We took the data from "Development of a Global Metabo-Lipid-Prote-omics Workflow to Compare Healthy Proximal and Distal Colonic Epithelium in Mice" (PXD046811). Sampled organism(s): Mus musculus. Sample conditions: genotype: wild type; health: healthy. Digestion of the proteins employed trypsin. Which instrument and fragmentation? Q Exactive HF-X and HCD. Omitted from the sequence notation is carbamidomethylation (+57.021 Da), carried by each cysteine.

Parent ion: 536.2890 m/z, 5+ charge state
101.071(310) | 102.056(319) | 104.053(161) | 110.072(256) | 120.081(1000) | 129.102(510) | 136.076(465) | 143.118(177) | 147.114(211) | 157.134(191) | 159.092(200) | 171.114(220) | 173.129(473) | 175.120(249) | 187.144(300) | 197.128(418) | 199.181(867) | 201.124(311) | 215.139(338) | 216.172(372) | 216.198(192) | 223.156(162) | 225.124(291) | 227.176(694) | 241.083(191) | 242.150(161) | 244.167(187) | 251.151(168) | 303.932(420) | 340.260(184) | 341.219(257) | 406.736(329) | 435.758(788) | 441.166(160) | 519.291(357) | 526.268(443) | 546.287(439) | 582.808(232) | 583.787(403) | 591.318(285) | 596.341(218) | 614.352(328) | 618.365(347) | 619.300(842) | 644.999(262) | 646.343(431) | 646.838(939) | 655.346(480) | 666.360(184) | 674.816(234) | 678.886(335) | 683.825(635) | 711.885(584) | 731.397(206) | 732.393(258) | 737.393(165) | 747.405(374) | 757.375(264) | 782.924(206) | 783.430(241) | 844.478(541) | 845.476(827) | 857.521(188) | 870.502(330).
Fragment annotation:
646.838: y10-NH3++
711.885: y11++
655.346: y10++
646.343: y10-H2O++
747.405: y12++
614.352: b6+
102.056: immonium E
101.071: immonium Q
591.318: y9++
110.072: immonium H
175.120: y1+
783.430: y13++ M+1
582.808: y9-NH3++
596.341: b6-H2O+
782.924: y13++
Matches: {"AKLEATLQEEAAIQQEHLEELKR": "90%"}
Modified residues: none
Molecular formula: C115H193N33O40
Monoisotopic mass: 2676.4083 Da
Precursor mass error: +0.1 ppm
Protein's organism: Mus musculus
Neutral mass: 2676.409 Da
Order not fixed by the main ion series: A1-T6, L7-E10, Q15-K22